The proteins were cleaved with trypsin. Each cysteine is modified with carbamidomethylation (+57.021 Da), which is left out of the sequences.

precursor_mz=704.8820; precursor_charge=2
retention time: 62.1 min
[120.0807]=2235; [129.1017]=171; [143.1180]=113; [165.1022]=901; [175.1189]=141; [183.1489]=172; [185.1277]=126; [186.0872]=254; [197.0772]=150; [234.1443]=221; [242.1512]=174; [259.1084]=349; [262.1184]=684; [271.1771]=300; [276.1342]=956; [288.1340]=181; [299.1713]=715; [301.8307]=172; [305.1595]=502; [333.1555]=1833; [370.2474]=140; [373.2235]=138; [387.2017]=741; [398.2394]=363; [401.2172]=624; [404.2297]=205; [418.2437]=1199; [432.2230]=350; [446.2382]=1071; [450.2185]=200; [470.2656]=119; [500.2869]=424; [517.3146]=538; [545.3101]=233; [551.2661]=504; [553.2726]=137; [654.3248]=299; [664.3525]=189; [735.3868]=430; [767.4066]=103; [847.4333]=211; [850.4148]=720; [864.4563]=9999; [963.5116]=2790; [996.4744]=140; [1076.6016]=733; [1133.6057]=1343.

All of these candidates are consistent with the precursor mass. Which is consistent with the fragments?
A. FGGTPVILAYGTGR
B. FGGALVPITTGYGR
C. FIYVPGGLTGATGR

B, which is FGGALVPITTGYGR. Count the b and y ions that match: 3 for A, 11 for B and 2 for C.

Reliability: confident
Fragment ions: immonium F 120.0807, y1 175.1189, internal AL 185.1277, internal GGA 186.0872, internal GAL 242.1512, b3 262.1184, internal GGAL 299.1713, a4 305.1595, b4 333.1555, a5 418.2437, b5 446.2382, a6 517.3146, b6 545.3101, y5 553.2726, y6 654.3248, y7 767.4066, y8-NH3 847.4333, y8 864.4563, y9 963.5116, y10 1076.6016